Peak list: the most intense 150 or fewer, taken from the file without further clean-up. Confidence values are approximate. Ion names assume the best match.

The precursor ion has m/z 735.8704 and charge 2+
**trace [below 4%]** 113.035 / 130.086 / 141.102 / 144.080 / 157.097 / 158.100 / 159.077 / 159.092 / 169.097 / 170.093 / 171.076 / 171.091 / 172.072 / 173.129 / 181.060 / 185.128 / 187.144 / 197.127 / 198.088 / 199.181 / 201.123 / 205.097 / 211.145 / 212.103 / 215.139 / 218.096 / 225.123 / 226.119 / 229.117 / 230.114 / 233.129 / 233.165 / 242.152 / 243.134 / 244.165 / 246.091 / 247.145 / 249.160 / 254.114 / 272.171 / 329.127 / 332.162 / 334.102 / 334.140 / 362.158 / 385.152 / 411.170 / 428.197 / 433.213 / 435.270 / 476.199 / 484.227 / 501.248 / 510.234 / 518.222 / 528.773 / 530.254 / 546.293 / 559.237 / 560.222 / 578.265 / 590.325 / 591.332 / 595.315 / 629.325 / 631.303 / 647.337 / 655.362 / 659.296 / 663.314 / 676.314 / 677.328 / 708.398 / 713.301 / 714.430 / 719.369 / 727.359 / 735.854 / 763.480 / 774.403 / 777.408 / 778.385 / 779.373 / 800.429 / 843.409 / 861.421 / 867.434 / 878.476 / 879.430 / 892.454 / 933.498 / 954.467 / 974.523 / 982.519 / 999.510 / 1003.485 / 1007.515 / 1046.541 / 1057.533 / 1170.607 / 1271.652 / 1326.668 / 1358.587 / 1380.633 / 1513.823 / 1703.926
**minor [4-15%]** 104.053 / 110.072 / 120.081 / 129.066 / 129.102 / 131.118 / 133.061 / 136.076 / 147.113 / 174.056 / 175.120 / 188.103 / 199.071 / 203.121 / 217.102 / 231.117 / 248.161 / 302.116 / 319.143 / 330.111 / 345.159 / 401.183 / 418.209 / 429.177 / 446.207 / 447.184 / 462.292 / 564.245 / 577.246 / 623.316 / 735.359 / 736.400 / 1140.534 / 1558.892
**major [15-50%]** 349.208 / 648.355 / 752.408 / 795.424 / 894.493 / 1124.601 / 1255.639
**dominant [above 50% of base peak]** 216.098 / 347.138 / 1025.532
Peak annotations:
| m/z | ion |
|---|---|
| 147.113 | y1 |
| 248.161 | y2 |
| 349.208 | y3 |
| 462.292 | y4 |
| 591.332 | y5 |
| 648.355 | y6 |
| 795.424 | y7 |
| 894.493 | y8 |
| 1025.532 | y9 |
| 1124.601 | y10 |
| 1255.639 | y11 |
| 216.098 | b2 |
| 347.138 | b3 |
| 446.207 | b4 |
| 577.246 | b5 |
| 676.314 | b6 |
| 129.102 | y1-H2O |
| 130.086 | y1-NH3 |
| 777.408 | y7-H2O |
| 1007.515 | y9-H2O |
| 198.088 | b2-H2O |
| 199.071 | b2-NH3 |
| 329.127 | b3-H2O |
| 330.111 | b3-NH3 |
| 428.197 | b4-H2O |
| 429.177 | b4-NH3 |
| 559.237 | b5-H2O |
| 560.222 | b5-NH3 |
| 188.103 | a2 |
| 319.143 | a3 |
| 418.209 | a4 |
| 727.359 | precursor-NH3(2+) |
| 187.144 | internal IT-CO |
| 197.127 | internal IT-H2O |
| 203.121 | internal MV-CO |
| 205.097 | internal FG |
| 215.139 | internal IT |
| 218.096 | internal NM-CO |
| 225.123 | internal EI-H2O |
| 231.117 | internal MV |
| 243.134 | internal EI |
| 246.091 | internal NM |
| 247.145 | internal VF |
| 334.140 | internal FGE |
| 345.159 | internal NMV |
| 362.158 | internal MVM |
| 476.199 | internal NMVM |
| 104.053 | Imm-M |
| 120.081 | Imm-F |
| 217.102 | b2 13C |
Interpretation: TNMVMVFGEITTK
Conf.: 99%
Share of listed intensity explained: 69%
Bond coverage: 11 of 12
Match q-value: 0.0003
Stretches of unproven order: T1-N2

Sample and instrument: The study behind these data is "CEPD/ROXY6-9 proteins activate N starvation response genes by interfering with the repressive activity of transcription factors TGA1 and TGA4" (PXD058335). Derived from Arabidopsis thaliana. Sample conditions: strain: Col-0; material: root; treatment: biotin 150 µM, 1 h; extract: streptavidin pull-down of biotinylated proteins. The digestion used trypsin. Mass spectrometer used: Q Exactive HF. These are deconvoluted peaks, so an ion of higher charge, the precursor included, can appear at its 1+ m/z.